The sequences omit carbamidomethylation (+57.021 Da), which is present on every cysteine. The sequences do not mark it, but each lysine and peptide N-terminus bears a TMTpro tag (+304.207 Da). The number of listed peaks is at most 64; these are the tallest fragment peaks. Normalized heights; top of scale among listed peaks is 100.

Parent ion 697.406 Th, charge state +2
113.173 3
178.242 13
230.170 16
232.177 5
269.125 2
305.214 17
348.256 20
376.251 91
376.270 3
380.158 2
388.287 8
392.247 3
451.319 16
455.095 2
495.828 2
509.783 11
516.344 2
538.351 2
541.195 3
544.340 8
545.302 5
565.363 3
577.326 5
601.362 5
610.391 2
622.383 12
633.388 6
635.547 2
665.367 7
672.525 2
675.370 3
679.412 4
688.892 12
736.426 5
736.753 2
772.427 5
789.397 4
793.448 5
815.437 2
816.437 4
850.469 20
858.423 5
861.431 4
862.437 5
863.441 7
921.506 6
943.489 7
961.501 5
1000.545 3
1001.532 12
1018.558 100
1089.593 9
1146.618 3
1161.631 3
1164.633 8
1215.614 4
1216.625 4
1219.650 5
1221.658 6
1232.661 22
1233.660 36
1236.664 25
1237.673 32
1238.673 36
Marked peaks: [(305.214, "intact tag"), (348.256, "a1+"), (376.251, "b1+"), (451.319, "y1+"), (509.783, "y8++"), (516.344, "a3+"), (544.340, "b3+"), (565.363, "y2+"), (601.362, "b4+"), (622.383, "y3+"), (688.892, "prec-NH3++"), (736.426, "y4+"), (772.427, "b6+"), (793.448, "y5+"), (850.469, "y6+"), (921.506, "y7+"), (943.489, "b8+"), (1001.532, "y8-NH3+"), (1018.558, "y8+")]
Peptide candidates:
1) APAGGNGNK - 99%
Modified residues: only the fixed ones; Formula: C47[13C]14H102N14[15N]4O18; Intensity explained: 51%; Bonds covered: 8 of 8; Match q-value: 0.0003; Measured neutral mass: 1392.797 Da; Residues the ladder does not order: none

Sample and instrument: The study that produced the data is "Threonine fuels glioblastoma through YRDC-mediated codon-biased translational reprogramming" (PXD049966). Derived from Homo sapiens. Experimental condition: strain: GSC456; material: glioblastoma stem cells; health: glioblastoma; fraction: 04. Digestion protease: trypsin. Which instrument and fragmentation? Orbitrap Fusion Lumos and HCD.